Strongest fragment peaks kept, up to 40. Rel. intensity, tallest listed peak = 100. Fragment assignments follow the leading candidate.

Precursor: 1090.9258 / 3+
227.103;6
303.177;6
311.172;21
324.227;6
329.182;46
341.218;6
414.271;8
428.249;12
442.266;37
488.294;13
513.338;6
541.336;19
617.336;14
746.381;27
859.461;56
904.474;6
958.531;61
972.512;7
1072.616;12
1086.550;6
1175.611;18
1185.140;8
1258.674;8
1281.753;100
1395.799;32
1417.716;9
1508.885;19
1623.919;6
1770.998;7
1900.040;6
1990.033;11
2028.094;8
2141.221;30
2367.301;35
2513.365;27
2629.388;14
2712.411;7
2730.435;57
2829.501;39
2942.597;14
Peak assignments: int PE = 227.103 | y3 = 303.177 | b3-H2O = 311.172 | int PLL = 324.227 | b3 = 329.182 | int QLV = 341.218 | a4 = 414.271 | int SQLV = 428.249 | b4 = 442.266 | y5 = 488.294 | a5 = 513.338 | b5 = 541.336 | y6 = 617.336 | y7 = 746.381 | y8 = 859.461 | b8 = 904.474 | y9 = 958.531 | y12 = 1281.753 | y13 = 1395.799 | y14 = 1508.885 | y15 = 1623.919 | y16 = 1770.998 | y17 = 1900.040 | b17 = 1990.033 | y18 = 2028.094 | y19 = 2141.221 | y21 = 2367.301 | y23 = 2629.388 | y24-H2O = 2712.411 | y24 = 2730.435 | y25 = 2829.501 | y26 = 2942.597
Assignment: LSQLVTDFPEIKEFDINPLLVLEEGKGAR
Confidence: 99%
Modified residues: none
Calculated monoisotopic mass: 3269.7547 Da
Error: +0.3 ppm
Backbone bonds with an ion: 19 of 28
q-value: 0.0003
Order taken from the database: L1-Q3, D7-F8, P9-E10, P18-L20, G25-K26, G27-R29

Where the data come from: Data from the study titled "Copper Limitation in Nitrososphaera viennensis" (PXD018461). Sample origin: Nitrososphaera viennensis EN76. The sample: strain: EN76; material: cells; treatment: copper limitation (TETA chelator); time: 13 days; extract: TRIzol protein extract. Protein cleavage by trypsin. Which instrument? Q Exactive Plus. Fragments with a clear isotope pattern were recalculated as singly charged ions.